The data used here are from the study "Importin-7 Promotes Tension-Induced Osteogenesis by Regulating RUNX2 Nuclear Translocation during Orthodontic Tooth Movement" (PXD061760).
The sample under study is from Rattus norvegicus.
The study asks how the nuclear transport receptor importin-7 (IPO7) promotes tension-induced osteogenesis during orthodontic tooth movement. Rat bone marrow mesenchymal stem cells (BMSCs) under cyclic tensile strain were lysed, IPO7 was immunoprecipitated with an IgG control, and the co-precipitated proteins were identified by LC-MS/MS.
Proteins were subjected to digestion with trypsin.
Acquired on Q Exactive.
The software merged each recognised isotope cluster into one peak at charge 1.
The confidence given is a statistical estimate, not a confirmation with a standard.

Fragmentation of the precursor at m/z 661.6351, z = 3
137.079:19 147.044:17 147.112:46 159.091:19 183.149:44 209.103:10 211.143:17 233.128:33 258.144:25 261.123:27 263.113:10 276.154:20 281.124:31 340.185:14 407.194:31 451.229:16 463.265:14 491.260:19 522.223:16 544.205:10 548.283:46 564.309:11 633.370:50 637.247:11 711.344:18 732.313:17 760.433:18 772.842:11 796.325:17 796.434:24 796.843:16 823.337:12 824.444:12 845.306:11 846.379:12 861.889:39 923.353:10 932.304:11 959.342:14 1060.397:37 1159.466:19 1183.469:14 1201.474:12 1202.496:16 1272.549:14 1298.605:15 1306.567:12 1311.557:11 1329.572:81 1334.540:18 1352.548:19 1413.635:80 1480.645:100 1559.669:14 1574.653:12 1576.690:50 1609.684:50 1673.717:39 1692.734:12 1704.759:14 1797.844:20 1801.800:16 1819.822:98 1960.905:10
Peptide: no reliable match